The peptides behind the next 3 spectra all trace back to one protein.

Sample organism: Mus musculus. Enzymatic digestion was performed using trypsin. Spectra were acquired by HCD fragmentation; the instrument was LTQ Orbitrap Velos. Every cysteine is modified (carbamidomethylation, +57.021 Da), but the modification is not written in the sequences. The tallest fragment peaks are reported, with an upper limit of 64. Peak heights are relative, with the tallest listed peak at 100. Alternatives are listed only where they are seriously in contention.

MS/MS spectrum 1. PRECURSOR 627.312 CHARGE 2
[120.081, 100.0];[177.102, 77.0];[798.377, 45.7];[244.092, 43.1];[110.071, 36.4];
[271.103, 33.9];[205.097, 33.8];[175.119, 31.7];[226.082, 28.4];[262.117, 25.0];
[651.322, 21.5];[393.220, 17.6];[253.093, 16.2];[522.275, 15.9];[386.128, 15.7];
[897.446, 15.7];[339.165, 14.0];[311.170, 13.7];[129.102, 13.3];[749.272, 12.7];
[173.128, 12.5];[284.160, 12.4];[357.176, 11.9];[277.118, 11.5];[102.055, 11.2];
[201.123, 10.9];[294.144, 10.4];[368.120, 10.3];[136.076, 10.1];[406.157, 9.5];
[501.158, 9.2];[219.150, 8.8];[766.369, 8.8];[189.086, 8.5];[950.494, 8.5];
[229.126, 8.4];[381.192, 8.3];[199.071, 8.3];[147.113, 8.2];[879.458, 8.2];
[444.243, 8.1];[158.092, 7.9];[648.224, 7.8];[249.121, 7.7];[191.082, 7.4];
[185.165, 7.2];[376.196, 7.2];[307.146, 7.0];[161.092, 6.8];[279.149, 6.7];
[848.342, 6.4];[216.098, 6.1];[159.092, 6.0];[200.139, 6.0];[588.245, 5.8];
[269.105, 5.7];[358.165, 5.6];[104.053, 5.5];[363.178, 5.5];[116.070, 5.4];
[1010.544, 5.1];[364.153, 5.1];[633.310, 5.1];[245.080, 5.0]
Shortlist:
1. ENLVFEEFAR (99%)
Fragment matches: a1 = 102.055, immonium F = 120.081, y1-NH3 = 158.092, y1 = 175.119, a2 = 216.098, b2-H2O = 226.082, y2-NH3 = 229.126, b2 = 244.092, internal FE-CO = 249.121, internal FE = 277.118, b3-H2O = 339.165, b3 = 357.176, y3-NH3 = 376.196, y3 = 393.220, internal FEE = 406.157, y6 = 798.377, y7 = 897.446

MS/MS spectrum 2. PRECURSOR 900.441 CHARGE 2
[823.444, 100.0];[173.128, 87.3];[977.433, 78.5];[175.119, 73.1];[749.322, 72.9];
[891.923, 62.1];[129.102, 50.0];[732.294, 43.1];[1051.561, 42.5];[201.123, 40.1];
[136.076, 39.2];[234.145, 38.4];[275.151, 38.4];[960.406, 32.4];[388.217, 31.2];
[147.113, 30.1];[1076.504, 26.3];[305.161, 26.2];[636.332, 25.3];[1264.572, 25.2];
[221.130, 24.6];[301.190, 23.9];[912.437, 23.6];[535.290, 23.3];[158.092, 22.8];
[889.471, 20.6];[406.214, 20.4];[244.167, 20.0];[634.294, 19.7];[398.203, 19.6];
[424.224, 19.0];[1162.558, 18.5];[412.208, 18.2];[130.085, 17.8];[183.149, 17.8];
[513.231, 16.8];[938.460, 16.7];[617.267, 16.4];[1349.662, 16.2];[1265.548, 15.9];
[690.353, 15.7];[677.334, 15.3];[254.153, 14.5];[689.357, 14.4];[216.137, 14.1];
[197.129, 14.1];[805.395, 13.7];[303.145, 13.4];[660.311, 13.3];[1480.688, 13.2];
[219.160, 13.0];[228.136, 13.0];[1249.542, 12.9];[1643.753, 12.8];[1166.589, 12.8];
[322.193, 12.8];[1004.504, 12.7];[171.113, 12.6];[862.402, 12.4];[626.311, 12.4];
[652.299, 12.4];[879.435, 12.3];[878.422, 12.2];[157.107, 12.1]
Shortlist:
1. RYGQEDIDVMGLTFR (99%)
Fragment matches: immonium Y = 136.076, y1-H2O = 157.107, y1-NH3 = 158.092, internal GL = 171.113, y1 = 175.119, b2-NH3 = 303.145, y2-NH3 = 305.161, y2 = 322.193, y3-NH3 = 406.214, b5-NH3 = 617.267, b5 = 634.294, b6-NH3 = 732.294, b6 = 749.322, y7 = 823.444, b7 = 862.402, prec-NH3²⁺ = 891.923, y8 = 938.460, b8-NH3 = 960.406, b8 = 977.433, y9 = 1051.561, b9 = 1076.504, y10 = 1166.589, b11 = 1264.572, y13 = 1480.688, y14 = 1643.753

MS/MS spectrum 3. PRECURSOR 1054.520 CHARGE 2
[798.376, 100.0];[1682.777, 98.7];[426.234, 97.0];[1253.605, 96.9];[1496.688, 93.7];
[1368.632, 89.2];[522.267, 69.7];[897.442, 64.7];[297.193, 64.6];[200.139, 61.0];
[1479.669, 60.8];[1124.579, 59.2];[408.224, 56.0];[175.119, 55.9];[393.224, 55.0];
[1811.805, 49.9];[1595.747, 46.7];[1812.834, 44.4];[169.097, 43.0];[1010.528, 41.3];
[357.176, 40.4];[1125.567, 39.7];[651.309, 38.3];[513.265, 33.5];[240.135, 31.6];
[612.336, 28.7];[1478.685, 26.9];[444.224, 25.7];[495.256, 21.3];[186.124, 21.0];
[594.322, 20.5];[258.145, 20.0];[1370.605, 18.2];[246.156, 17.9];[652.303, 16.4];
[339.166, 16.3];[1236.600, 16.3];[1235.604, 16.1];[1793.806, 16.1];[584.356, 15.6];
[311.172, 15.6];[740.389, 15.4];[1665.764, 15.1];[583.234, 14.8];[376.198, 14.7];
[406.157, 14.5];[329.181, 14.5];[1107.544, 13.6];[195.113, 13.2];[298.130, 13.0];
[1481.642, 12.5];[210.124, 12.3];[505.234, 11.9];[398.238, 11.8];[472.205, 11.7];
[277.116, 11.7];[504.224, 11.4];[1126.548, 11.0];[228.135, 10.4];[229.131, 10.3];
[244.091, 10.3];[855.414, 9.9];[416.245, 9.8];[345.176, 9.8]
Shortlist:
1. PAKESVQDENLVFEEFAR (95%)
Fragment matches: b2 = 169.097, y1 = 175.119, internal AK = 200.139, internal VQ = 228.135, y2-NH3 = 229.131, internal KE-H2O = 240.135, internal QD = 244.091, y2 = 246.156, internal KE = 258.145, internal FE = 277.116, b3 = 297.193, internal AKE-H2O = 311.172, internal AKE = 329.181, internal ENL-H2O = 339.166, internal KES = 345.176, internal ENL = 357.176, y3-NH3 = 376.198, y3 = 393.224, a4 = 398.238, internal FEE = 406.157, b4-H2O = 408.224, b4 = 426.234, internal VQDE = 472.205, b5-H2O = 495.256, y4-NH3 = 505.234, b5 = 513.265, y4 = 522.267, b6-H2O = 594.322, b6 = 612.336, y5 = 651.309, b7 = 740.389, y6 = 798.376, b8 = 855.414, y7 = 897.442, y8 = 1010.528, y9-NH3 = 1107.544, y9 = 1124.579, y10-H2O = 1235.604, y10-NH3 = 1236.600, y10 = 1253.605, y11 = 1368.632, y12-H2O = 1478.685, y12-NH3 = 1479.669, y12 = 1496.688, y13 = 1595.747, y14-NH3 = 1665.764, y14 = 1682.777, y15-H2O = 1793.806

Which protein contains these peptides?
S-arrestin (Sag, P20443).

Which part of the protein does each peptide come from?
RYGQEDIDVMGLTFR (67-81), PAKESVQDENLVFEEFAR (364-381), ENLVFEEFAR (372-381).

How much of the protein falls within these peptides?
33/403 residues (8%).